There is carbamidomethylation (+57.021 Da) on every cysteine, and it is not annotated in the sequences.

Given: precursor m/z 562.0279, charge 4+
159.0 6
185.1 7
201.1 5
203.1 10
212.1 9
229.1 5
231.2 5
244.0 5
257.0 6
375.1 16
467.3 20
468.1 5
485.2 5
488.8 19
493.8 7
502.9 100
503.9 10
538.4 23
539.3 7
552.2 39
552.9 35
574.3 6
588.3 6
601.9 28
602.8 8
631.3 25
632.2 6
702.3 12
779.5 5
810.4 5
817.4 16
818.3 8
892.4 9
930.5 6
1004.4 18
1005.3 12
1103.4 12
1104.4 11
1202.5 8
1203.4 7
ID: DGHHHYEGAVVILDAGAQYGK(+8) [secure, 99%]
Modifications: a heavy SILAC label on K21
Theoretical neutral mass: 2244.0803 Da
Error: +1.0 ppm
Intensity explained: 64%
Bonds covered: 11 of 20
Organism: Homo sapiens
Measured neutral mass: 2244.082 Da
Identified fragments:
y2 212.1
y3 375.1
b8++ 467.3
y4-H2O 485.2
b9++ 502.9
b10++ 552.2
y5 574.3
b11++ 601.9
y6 631.3
y6 isotope 632.2
y7 702.3
y8 817.4
y8 isotope 818.3
y9 930.5
b9 1004.4
b9 isotope 1005.3
b10 1103.4
b11 1202.5
b11 isotope 1203.4

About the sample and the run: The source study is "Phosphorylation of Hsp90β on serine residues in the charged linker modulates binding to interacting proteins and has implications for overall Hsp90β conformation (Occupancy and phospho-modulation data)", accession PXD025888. Material from Homo sapiens was analysed. MS instrument: Orbitrap Fusion. Low-resolution MS/MS; allow 0.5 m/z on fragment masses.